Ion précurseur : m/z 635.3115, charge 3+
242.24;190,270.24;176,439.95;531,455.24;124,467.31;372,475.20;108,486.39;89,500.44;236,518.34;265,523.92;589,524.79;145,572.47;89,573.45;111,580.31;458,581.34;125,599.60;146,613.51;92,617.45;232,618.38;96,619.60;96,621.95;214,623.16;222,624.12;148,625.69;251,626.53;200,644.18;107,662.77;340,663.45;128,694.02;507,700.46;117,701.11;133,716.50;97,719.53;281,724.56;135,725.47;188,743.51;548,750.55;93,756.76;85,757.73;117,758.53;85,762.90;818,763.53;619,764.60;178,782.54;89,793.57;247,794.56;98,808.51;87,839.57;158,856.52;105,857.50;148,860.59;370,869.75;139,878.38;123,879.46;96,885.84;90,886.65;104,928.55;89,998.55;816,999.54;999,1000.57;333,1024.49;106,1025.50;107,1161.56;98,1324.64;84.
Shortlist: {"AISFVGSDQAGQYIYER": "confident, 99%"}
Modifications: none; Monoisotopic mass: 1902.9112 Da; Explained intensity: 39%; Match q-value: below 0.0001; Precursor neutral mass: 1902.913 Da
Peaks accounted for: 467.31 y3, 500.44 y8^2+ or b5-18, 518.34 b5, 572.47 b12-18^2+, 580.31 y4, 621.95 y10^2+, 662.77 b13^2+, 694.02 y12^2+, 719.53 b14^2+, 725.47 y5-18, 743.51 y5 or y13^2+, 856.52 b16-18^2+, 860.59 y15^2+, 928.55 y7, 999.54 y8, 1000.57 y8 iso1, 1161.56 b12, 1324.64 b13

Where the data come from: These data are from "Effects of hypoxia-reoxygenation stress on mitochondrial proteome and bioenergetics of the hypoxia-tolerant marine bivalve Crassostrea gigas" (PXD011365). Species sampled: Magallana gigas. Proteins were cut into peptides with trypsin. Expect fragment mass errors of up to 0.5 m/z.